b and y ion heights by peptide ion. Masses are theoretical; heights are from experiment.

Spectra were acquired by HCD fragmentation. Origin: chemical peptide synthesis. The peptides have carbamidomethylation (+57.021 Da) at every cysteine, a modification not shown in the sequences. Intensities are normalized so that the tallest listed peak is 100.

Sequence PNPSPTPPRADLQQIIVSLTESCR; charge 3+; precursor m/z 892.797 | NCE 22
- 175.119 (6) = y1
- 212.103 (94) = b2
- 396.188 (33) = b4
- 422.182 (7) = y3
- 551.224 (13) = y4
- 652.272 (31) = y5
- 686.354 (6) = b13^2
- 750.384 (17) = b14^2
- 765.356 (12) = y6
- 806.926 (53) = b15^2
- 852.388 (45) = y7
- 863.468 (54) = b16^2
- 913.002 (37) = b17^2
- 951.456 (48) = y8
- 956.518 (16) = b18^2
- 1013.060 (7) = b19^2
- 1042.052 (14) = y18^2
- 1063.584 (9) = b20^2
- 1064.541 (48) = y9
- 1141.102 (66) = y20^2
- 1177.625 (9) = y10
- 1233.145 (100) = y22^2

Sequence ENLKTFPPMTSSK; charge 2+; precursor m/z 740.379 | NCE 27
- 147.113 (19) = y1
- 234.145 (13) = y2
- 244.093 (38) = b2
- 357.177 (23) = b3
- 422.225 (24) = y4
- 586.320 (18) = b5
- 618.836 (19) = y11^2
- 667.326 (23) = b12^2
- 747.371 (100) = y7
- 894.439 (38) = y8
- 995.487 (69) = y9
- 1123.582 (21) = y10

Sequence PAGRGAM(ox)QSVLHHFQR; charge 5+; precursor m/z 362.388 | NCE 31
- 169.097 (6) = b2
- 175.119 (20) = y1
- 220.124 (4) = b5^2
- 225.627 (1) = y3^2
- 226.119 (7) = b3
- 242.126 (1) = y5^3
- 255.643 (29) = b6^2
- 279.821 (1) = y6^3
- 294.156 (39) = y4^2
- 303.178 (15) = y2
- 329.160 (22) = b7^2
- 362.686 (63) = y5^2
- 393.190 (7) = b8^2
- 419.228 (18) = y6^2
- 436.706 (2) = b9^2
- 439.241 (1) = b5
- 450.246 (56) = y3
- 468.762 (8) = y7^2
- 510.278 (9) = b6
- 512.278 (5) = y8^2
- 587.305 (100) = y4
- 657.314 (6) = b7
- 724.364 (17) = y5
- 837.448 (3) = y6

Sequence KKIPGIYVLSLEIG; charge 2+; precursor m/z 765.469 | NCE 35
- 189.123 (100) = y2
- 257.197 (28) = b2
- 318.166 (8) = y3
- 370.281 (87) = b3
- 400.755 (8) = b7^2
- 450.289 (23) = b8^2
- 467.334 (3) = b4
- 506.831 (18) = b9^2
- 550.347 (37) = b10^2
- 606.889 (20) = b11^2
- 631.366 (2) = y6
- 637.440 (22) = b6
- 671.411 (56) = b12^2
- 727.953 (6) = b13^2
- 800.503 (15) = b7
- 899.571 (22) = b8
- 1012.655 (20) = b9
- 1099.687 (21) = b10
- 1160.656 (2) = y11
- 1212.771 (7) = b11
- 1341.814 (2) = b12

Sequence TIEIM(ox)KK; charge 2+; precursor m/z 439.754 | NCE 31
- 147.113 (11) = y1
- 215.139 (33) = b2
- 275.208 (13) = y2
- 332.689 (4) = y5^2
- 344.182 (5) = b3
- 389.231 (15) = y6^2
- 422.243 (16) = y3
- 457.266 (1) = b4
- 535.327 (21) = y4
- 604.301 (1) = b5
- 664.370 (100) = y5
- 777.454 (6) = y6

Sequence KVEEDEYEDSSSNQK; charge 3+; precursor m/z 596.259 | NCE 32
- 147.113 (20) = y1
- 195.111 (5) = y3^2
- 228.171 (5) = b2
- 275.171 (10) = y2
- 282.143 (2) = y5^2
- 325.659 (3) = y6^2
- 357.213 (9) = b3
- 389.214 (14) = y3
- 476.246 (35) = y4
- 486.256 (9) = b4
- 563.278 (47) = y5
- 569.233 (7) = b9^2
- 601.283 (27) = b5
- 650.310 (53) = y6
- 730.325 (100) = b6
- 765.337 (83) = y7
- 893.389 (50) = b7
- 894.380 (39) = y8
- 1022.431 (13) = b8
- 1057.443 (3) = y9
- 1137.458 (10) = b9

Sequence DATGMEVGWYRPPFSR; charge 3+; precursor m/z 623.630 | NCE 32
- 175.119 (12) = y1
- 187.071 (29) = b2
- 262.151 (1) = y2
- 288.119 (7) = b3
- 345.140 (3) = b4
- 380.217 (1) = y6^2
- 461.748 (6) = y7^2
- 476.181 (2) = b5
- 506.272 (2) = y4
- 554.788 (7) = y8^2
- 583.299 (51) = y9^2
- 603.325 (20) = y5
- 605.224 (1) = b6
- 632.833 (53) = y10^2
- 697.354 (70) = y11^2
- 762.874 (34) = y12^2
- 791.385 (100) = y13^2
- 804.369 (2) = b14^2
- 841.909 (54) = y14^2
- 877.428 (1) = y15^2
- 922.489 (5) = y7
- 1108.569 (1) = y8

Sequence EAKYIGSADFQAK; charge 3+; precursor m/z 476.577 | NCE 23
- 147.113 (7) = y1
- 218.150 (7) = y2
- 247.142 (5) = y4^2
- 304.656 (7) = y5^2
- 329.182 (3) = b3
- 331.679 (2) = b6^2
- 340.174 (23) = y6^2
- 346.208 (7) = y3
- 375.195 (2) = b7^2
- 383.690 (18) = y7^2
- 410.714 (2) = b8^2
- 412.201 (9) = y8^2
- 468.743 (2) = y9^2
- 492.245 (4) = b4
- 493.277 (41) = y4
- 605.329 (9) = b5
- 608.304 (100) = y5
- 614.322 (9) = y11^2
- 649.841 (4) = y12^2
- 662.351 (5) = b6
- 679.341 (39) = y6
- 749.383 (7) = b7
- 766.373 (20) = y7
- 823.394 (18) = y8

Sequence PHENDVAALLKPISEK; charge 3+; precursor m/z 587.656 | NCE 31
- 147.113 (54) = y1
- 235.119 (67) = b2
- 276.155 (8) = y2
- 297.119 (8) = b5^2
- 346.654 (8) = b6^2
- 351.213 (6) = y6^2
- 363.187 (21) = y3
- 364.162 (10) = b3
- 382.172 (15) = b7^2
- 417.691 (12) = b8^2
- 464.297 (16) = y8^2
- 499.816 (12) = y9^2
- 530.775 (17) = b10^2
- 535.334 (10) = y10^2
- 573.324 (100) = y5
- 584.869 (7) = y11^2
- 593.231 (22) = b5
- 594.822 (6) = b11^2
- 692.300 (22) = b6
- 699.404 (10) = y13^2
- 699.891 (12) = b13^2
- 701.419 (35) = y6
- 763.337 (22) = b7
- 763.925 (52) = y14^2
- 814.503 (34) = y7
- 832.454 (25) = y15^2
- 834.374 (38) = b8
- 947.458 (29) = b9
- 998.624 (15) = y9
- 1060.542 (20) = b10
- 1069.662 (7) = y10

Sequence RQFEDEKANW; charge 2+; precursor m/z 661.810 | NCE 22
- 205.097 (9) = y1
- 285.167 (2) = b2
- 319.140 (36) = y2
- 390.177 (13) = y3
- 432.235 (3) = b3
- 467.225 (4) = b7^2
- 502.743 (17) = b8^2
- 518.272 (7) = y4
- 559.765 (100) = b9^2
- 561.278 (10) = b4
- 647.315 (31) = y5
- 676.305 (44) = b5
- 762.342 (4) = y6
- 805.348 (23) = b6
- 933.442 (35) = b7
- 1004.480 (34) = b8

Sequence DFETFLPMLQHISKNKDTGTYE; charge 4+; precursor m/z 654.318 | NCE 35
- 148.060 (71) = y1
- 263.103 (55) = b2
- 311.124 (29) = y2
- 392.145 (19) = b3
- 493.193 (9) = b4
- 545.278 (3) = y14^3
- 563.289 (6) = b14^3
- 570.241 (3) = y5
- 621.309 (33) = y16^3
- 696.841 (6) = y12^2
- 817.413 (16) = y14^2
- 844.429 (10) = b14^2
- 882.933 (18) = y15^2
- 927.405 (4) = y8
- 931.459 (100) = y16^2
- 988.001 (16) = y17^2
- 1061.536 (5) = y18^2
- 1142.532 (13) = y10
- 1255.616 (7) = y11
- 1392.675 (4) = y12

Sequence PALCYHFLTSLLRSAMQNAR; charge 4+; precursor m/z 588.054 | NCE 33
- 169.097 (30) = b2
- 175.119 (28) = y1
- 282.181 (16) = b3
- 371.671 (39) = b6^2
- 442.212 (5) = b4
- 445.205 (14) = b7^2
- 488.258 (3) = y4
- 523.780 (4) = y9^2
- 580.322 (4) = y10^2
- 582.314 (34) = y15^3
- 619.298 (4) = y5
- 623.838 (22) = y11^2
- 636.668 (10) = y16^3
- 674.362 (85) = y12^2
- 690.012 (45) = y17^3
- 690.335 (39) = y6
- 727.707 (45) = y18^3
- 730.904 (90) = y13^2
- 742.334 (19) = b6
- 751.386 (63) = y19^3
- 777.367 (5) = y7
- 804.438 (100) = y14^2
- 872.967 (41) = y15^2
- 931.476 (5) = b16^2
- 954.499 (26) = y16^2
- 1034.514 (18) = y17^2

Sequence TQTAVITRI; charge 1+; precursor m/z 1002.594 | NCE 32
- 230.114 (58) = b2
- 288.203 (18) = y2
- 331.161 (29) = b3
- 389.251 (24) = y3
- 402.198 (99) = b4
- 501.267 (100) = b5
- 502.335 (12) = y4
- 601.403 (16) = y5
- 614.351 (28) = b6
- 672.440 (15) = y6
- 773.488 (10) = y7
- 871.500 (74) = b8

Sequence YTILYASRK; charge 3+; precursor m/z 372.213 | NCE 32
- 147.113 (23) = y1
- 231.145 (3) = y4^2
- 265.118 (11) = b2
- 303.214 (4) = y2
- 312.677 (12) = y5^2
- 369.219 (9) = y6^2
- 378.202 (4) = b3
- 390.246 (27) = y3
- 461.283 (58) = y4
- 624.346 (100) = y5
- 737.430 (71) = y6